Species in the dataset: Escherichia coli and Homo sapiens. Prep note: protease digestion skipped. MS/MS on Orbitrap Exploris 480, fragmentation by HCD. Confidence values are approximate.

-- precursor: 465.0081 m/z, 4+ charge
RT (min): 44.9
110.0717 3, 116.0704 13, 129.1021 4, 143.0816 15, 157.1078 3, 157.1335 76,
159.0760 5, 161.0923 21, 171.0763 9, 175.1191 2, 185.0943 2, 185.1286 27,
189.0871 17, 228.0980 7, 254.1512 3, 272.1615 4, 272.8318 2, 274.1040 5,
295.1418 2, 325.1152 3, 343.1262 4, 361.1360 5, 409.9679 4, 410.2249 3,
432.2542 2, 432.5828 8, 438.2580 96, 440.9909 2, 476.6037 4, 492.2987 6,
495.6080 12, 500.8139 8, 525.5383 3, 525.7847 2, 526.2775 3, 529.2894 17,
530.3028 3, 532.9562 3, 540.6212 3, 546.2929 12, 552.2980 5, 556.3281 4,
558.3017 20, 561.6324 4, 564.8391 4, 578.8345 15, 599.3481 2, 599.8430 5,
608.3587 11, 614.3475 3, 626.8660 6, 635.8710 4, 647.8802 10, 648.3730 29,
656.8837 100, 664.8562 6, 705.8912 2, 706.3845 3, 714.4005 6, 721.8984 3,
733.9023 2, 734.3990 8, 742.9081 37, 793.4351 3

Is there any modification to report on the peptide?
No, nothing to report.

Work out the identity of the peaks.
175.1191 (y1); 500.8139 (y8++); 564.8391 (y9++); 608.3587 (y10++); 656.8837 (y11++); 438.2580 (y11+++); 714.4005 (y12++); 476.6037 (y12+++); 742.9081 (y13++); 495.6080 (y13+++); 793.4351 (y14++); 529.2894 (y14+++); 558.3017 (y15+++); 185.1286 (b2); 272.1615 (b3); 561.6324 (b16+++); 157.1078 (y1-H2O); 492.2987 (y8-NH3++); 556.3281 (y9-NH3++); 599.3481 (y10-H2O++); 599.8430 (y10-NH3++); 647.8802 (y11-H2O++); 648.3730 (y11-NH3++); 705.8912 (y12-NH3++); 733.9023 (y13-H2O++); 734.3990 (y13-NH3++); 254.1512 (b3-H2O); 157.1335 (a2); 159.0760 (TG internal); 161.0923 (ST-CO internal); 171.0763 (ST-H2O internal); 185.0943 (PS internal); 189.0871 (ST internal); 274.1040 (TGD internal); 361.1360 (STGD internal)

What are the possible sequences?
#1 ALSTGDPSQPVRLFRGR	99%

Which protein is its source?
Inosine triphosphate pyrophosphatase (ITPA, Q9BY32, Homo sapiens), residues 119 to 135.

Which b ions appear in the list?
b2, b3 and b16.